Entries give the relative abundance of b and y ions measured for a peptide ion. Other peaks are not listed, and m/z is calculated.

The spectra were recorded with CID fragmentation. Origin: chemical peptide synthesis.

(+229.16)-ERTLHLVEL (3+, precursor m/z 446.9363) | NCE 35
mz:604.353 h:100 label:b8++
mz:539.832 h:70 label:b7++
mz:490.798 h:9 label:y8++
mz:490.298 h:19 label:b6++
mz:433.756 h:10 label:b5++
mz:360.213 h:9 label:y3+
mz:261.145 h:4 label:y2+
mz:132.102 h:2 label:y1+

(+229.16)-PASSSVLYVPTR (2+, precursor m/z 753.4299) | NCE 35
mz:1331.741 h:20 label:b11+
mz:1230.693 h:1 label:b10+
mz:1179.637 h:22 label:y11+
mz:1133.640 h:98 label:b9+
mz:1108.600 h:65 label:y10+
mz:1034.572 h:100 label:b8+
mz:1021.568 h:31 label:y9+
mz:934.536 h:27 label:y8+
mz:871.509 h:69 label:b7+
mz:847.504 h:24 label:y7+
mz:758.425 h:33 label:b6+
mz:748.435 h:8 label:y6+
mz:659.356 h:34 label:b5+
mz:635.351 h:18 label:y5+
mz:572.324 h:21 label:b4+
mz:554.803 h:9 label:y10++
mz:511.287 h:2 label:y9++
mz:485.292 h:16 label:b3+
mz:472.288 h:18 label:y4+
mz:467.771 h:3 label:y8++
mz:398.260 h:26 label:b2+
mz:373.219 h:40 label:y3+

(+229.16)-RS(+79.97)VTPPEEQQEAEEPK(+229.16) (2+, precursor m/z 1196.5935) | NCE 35
mz:1919.859 h:18 label:b14+
mz:1839.917 h:11 label:y14+
mz:1790.816 h:8 label:b13+
mz:1740.849 h:8 label:y13+
mz:1661.773 h:2 label:b12+
mz:1639.801 h:100 label:y12+
mz:1590.736 h:6 label:b11+
mz:1542.749 h:4 label:y11+
mz:1461.694 h:3 label:b10+
mz:1445.696 h:2 label:y10+
mz:1333.635 h:3 label:b9+
mz:1316.653 h:16 label:y9+
mz:1205.577 h:3 label:b8+
mz:1076.534 h:10 label:b7+
mz:1059.552 h:5 label:y7+
mz:1008.959 h:3 label:b15++
mz:960.433 h:6 label:b14++
mz:931.493 h:6 label:y6+
mz:920.462 h:3 label:y14++
mz:895.912 h:4 label:b13++
mz:850.439 h:4 label:b5+
mz:831.390 h:2 label:b12++
mz:820.404 h:1 label:y12++
mz:802.451 h:18 label:y5+
mz:753.386 h:15 label:b4+
mz:731.414 h:5 label:y4+
mz:652.338 h:1 label:b3+
mz:603.292 h:4 label:b8++
mz:602.371 h:13 label:y3+
mz:594.309 h:1 label:y8++
mz:473.328 h:54 label:y2+
mz:386.271 h:7 label:b1+
mz:376.276 h:4 label:y1+

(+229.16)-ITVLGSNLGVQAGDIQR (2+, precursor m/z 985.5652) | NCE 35
mz:1796.011 h:11 label:b16+
mz:1667.953 h:4 label:b15+
mz:1627.876 h:53 label:y16+
mz:1554.869 h:42 label:b14+
mz:1526.828 h:21 label:y15+
mz:1439.842 h:3 label:b13+
mz:1427.760 h:66 label:y14+
mz:1382.820 h:11 label:b12+
mz:1314.676 h:100 label:y13+
mz:1311.783 h:23 label:b11+
mz:1257.655 h:29 label:y12+
mz:1183.725 h:34 label:b10+
mz:1170.623 h:17 label:y11+
mz:1084.656 h:28 label:b9+
mz:1056.580 h:22 label:y10+
mz:1027.635 h:36 label:b8+
mz:943.496 h:59 label:y9+
mz:914.551 h:33 label:b7+
mz:886.474 h:20 label:y8+
mz:800.508 h:12 label:b6+
mz:787.406 h:19 label:y7+
mz:763.918 h:1 label:y15++
mz:714.384 h:5 label:y14++
mz:713.476 h:24 label:b5+
mz:659.347 h:20 label:y6+
mz:657.842 h:17 label:y13++
mz:656.454 h:52 label:b4+
mz:629.331 h:2 label:y12++
mz:588.310 h:14 label:y5+
mz:543.370 h:58 label:b3+
mz:531.289 h:6 label:y4+
mz:472.251 h:1 label:y9++
mz:444.302 h:42 label:b2+
mz:443.741 h:2 label:y8++
mz:416.262 h:57 label:y3+
mz:343.254 h:27 label:b1+
mz:303.178 h:2 label:y2+

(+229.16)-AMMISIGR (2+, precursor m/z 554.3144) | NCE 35
mz:933.510 h:50 label:b7+
mz:876.488 h:26 label:b6+
mz:807.422 h:71 label:y7+
mz:763.404 h:84 label:b5+
mz:676.372 h:100 label:b4+
mz:563.288 h:51 label:b3+
mz:432.257 h:54 label:y4+
mz:404.214 h:8 label:y7++
mz:345.224 h:8 label:y3+
mz:338.694 h:1 label:y6++
mz:301.207 h:36 label:b1+
mz:273.174 h:18 label:y5++
mz:232.140 h:5 label:y2+
mz:216.632 h:2 label:y4++
mz:175.119 h:17 label:y1+

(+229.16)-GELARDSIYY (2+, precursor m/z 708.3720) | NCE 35
mz:1234.663 h:3 label:b9+
mz:1129.552 h:3 label:y9+
mz:1071.600 h:13 label:b8+
mz:1000.510 h:14 label:y8+
mz:958.516 h:3 label:b7+
mz:887.426 h:7 label:y7+
mz:871.484 h:3 label:b6+
mz:816.389 h:3 label:y6+
mz:756.457 h:2 label:b5+
mz:617.835 h:100 label:b9++
mz:600.355 h:13 label:b4+
mz:545.261 h:4 label:y4+
mz:536.303 h:32 label:b8++
mz:529.318 h:33 label:b3+
mz:479.761 h:16 label:b7++
mz:458.229 h:2 label:y3+
mz:436.245 h:56 label:b6++
mz:416.234 h:20 label:b2+
mz:378.732 h:12 label:b5++
mz:345.145 h:13 label:y2+
mz:287.192 h:3 label:b1+

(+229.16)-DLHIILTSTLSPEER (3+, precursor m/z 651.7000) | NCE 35
mz:1245.668 h:1 label:y11+
mz:1132.584 h:8 label:y10+
mz:1019.500 h:20 label:y9+
mz:934.592 h:4 label:b6+
mz:918.453 h:24 label:y8+
mz:889.991 h:2 label:b14++
mz:831.421 h:26 label:y7+
mz:825.469 h:4 label:b13++
mz:821.508 h:9 label:b5+
mz:804.951 h:5 label:y14++
mz:730.373 h:42 label:y6+
mz:712.422 h:68 label:b11++
mz:708.424 h:11 label:b4+
mz:679.880 h:1 label:y12++
mz:668.906 h:5 label:b10++
mz:623.338 h:2 label:y11++
mz:617.289 h:100 label:y5+
mz:612.363 h:11 label:b9++
mz:595.340 h:28 label:b3+
mz:561.840 h:7 label:b8++
mz:530.257 h:48 label:y4+
mz:518.324 h:59 label:b7++
mz:510.254 h:20 label:y9++
mz:467.800 h:60 label:b6++
mz:459.730 h:1 label:y8++
mz:458.281 h:2 label:b2+
mz:416.214 h:2 label:y7++
mz:411.258 h:53 label:b5++
mz:354.716 h:34 label:b4++
mz:345.197 h:4 label:b1+
mz:304.162 h:4 label:y2+
mz:298.174 h:11 label:b3++

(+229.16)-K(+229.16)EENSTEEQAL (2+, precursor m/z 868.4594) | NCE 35
mz:1405.721 h:5 label:b8+
mz:1276.678 h:5 label:b7+
mz:1147.636 h:2 label:b6+
mz:1046.588 h:2 label:b5+
mz:959.556 h:3 label:b4+
mz:845.513 h:4 label:b3+
mz:802.912 h:75 label:b10++
mz:767.393 h:100 label:b9++
mz:716.471 h:3 label:b2+
mz:703.364 h:38 label:b8++
mz:638.843 h:22 label:b7++
mz:587.428 h:2 label:b1+
mz:574.322 h:2 label:b6++
mz:523.798 h:1 label:b5++

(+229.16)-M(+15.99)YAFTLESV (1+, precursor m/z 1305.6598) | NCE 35
mz:1188.581 h:68 label:b8+
mz:1101.549 h:100 label:b7+
mz:972.506 h:37 label:b6+
mz:929.461 h:2 label:y8+
mz:859.422 h:26 label:b5+
mz:758.374 h:23 label:b4+
mz:695.361 h:1 label:y6+
mz:611.306 h:12 label:b3+
mz:540.269 h:5 label:b2+
mz:377.206 h:2 label:b1+

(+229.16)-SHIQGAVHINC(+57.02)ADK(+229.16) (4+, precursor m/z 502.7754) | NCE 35
mz:949.497 h:3 label:y6+
mz:922.531 h:14 label:b7+
mz:836.413 h:16 label:y5+
mz:823.462 h:3 label:b6+
mz:777.917 h:2 label:y12++
mz:752.425 h:2 label:b5+
mz:723.877 h:13 label:b11++
mz:722.370 h:34 label:y4+
mz:721.375 h:21 label:y11++
mz:695.404 h:1 label:b4+
mz:657.345 h:100 label:y10++
mz:643.862 h:14 label:b10++
mz:628.835 h:5 label:y9++
mz:593.316 h:6 label:y8++
mz:586.841 h:23 label:b9++
mz:567.345 h:24 label:b3+
mz:564.633 h:4 label:y13+++
mz:562.340 h:43 label:y3+
mz:544.942 h:20 label:b13+++
mz:543.782 h:11 label:y7++
mz:530.298 h:57 label:b8++
mz:518.947 h:23 label:y12+++
mz:491.303 h:68 label:y2+
mz:482.921 h:67 label:b11+++
mz:481.252 h:5 label:y11+++
mz:475.252 h:33 label:y6++
mz:461.769 h:18 label:b7++
mz:454.261 h:88 label:b2+
mz:438.566 h:2 label:y10+++
mz:429.577 h:86 label:b10+++
mz:418.710 h:16 label:y5++
mz:412.235 h:18 label:b6++
mz:391.563 h:8 label:b9+++
mz:376.276 h:42 label:y1+
mz:362.857 h:4 label:y7+++
mz:361.689 h:7 label:y4++
mz:353.868 h:19 label:b8+++
mz:348.206 h:36 label:b4++
mz:317.202 h:3 label:b1+
mz:284.176 h:7 label:b3++
mz:227.634 h:7 label:b2++